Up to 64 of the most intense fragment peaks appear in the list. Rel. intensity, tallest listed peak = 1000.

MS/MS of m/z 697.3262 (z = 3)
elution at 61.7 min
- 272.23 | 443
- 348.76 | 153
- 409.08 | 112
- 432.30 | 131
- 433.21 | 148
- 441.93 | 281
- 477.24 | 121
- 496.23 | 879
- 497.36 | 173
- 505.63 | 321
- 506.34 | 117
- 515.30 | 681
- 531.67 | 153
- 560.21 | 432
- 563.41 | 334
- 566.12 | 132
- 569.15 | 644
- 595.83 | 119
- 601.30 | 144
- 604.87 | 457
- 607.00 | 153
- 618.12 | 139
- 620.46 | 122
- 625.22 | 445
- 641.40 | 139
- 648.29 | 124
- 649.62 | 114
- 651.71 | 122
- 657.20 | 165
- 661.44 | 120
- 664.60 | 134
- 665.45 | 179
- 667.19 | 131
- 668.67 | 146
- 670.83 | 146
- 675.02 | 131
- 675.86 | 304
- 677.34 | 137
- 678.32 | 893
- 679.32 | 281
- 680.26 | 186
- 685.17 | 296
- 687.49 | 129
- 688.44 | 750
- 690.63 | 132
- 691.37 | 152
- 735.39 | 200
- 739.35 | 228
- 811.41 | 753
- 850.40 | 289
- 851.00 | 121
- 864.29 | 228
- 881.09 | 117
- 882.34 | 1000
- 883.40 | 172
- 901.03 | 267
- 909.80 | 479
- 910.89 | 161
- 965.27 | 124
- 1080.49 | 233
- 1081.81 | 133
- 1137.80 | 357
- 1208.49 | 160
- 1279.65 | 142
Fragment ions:
882.34	y8
678.32	b4 or y13²⁺
496.23	y4
811.41	y7
515.30	b3
569.15	b9²⁺
909.80	b16²⁺
604.87	b10²⁺
625.22	y5
272.23	y2
560.21	b9-H2O²⁺
563.41	y11²⁺
505.63	y10²⁺
850.40	b6
901.03	b16-H2O²⁺
1080.49	b8
735.39	b5
497.36	y4+i
883.40	y8+i
1208.49	b10
348.76	y6²⁺
691.37	precursor-H2O³⁺
1279.65	b11
477.24	y9²⁺
595.83	b10-H2O²⁺
409.08	y3
Peptide call: (tmt)-VSVYGDDDGAADAESHPR
ID confidence: 0.99
PTMs: a TMT 6/10/11-plex tag on the N-terminus; Molecular formula: C84[13C]4H133N24[15N]O34; Monoisotopic mass: 2088.9551 Da; Precursor error: +0.8 ppm; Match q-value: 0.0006; Protein match: Vacuolar protein sorting-associated protein 13 (PAPYR_157, A0ABQ8UWH6); Residues: 4973-4990; Taxon: Paratrimastix pyriformis; Precursor neutral mass: 2088.957 Da; Order not fixed by the main ion series: V1-V3, Y4-G5, P17-R18

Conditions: Taxon: Paratrimastix pyriformis. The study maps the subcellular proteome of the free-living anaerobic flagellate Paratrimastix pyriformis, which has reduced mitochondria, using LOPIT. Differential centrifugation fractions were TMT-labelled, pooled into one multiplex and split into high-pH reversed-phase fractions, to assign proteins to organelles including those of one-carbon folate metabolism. Differential centrifugation fractions (9 pellets plus cytosol); SP3 trypsin digestion; TMT10plex labelling; pooled and high-pH reversed-phase fractionated into 8 fractions; nanoLC on 50 cm EASY-Spray column, Orbitrap Fusion SPS-MS3. Experimental condition: material: cells; tmt channels: differential centrifugation subcellular fractions (LOPIT). The proteins had been digested by trypsin. Instrument: Orbitrap Fusion (fragmentation by CID). Fragments were measured at unit resolution, so match them within 0.5 m/z.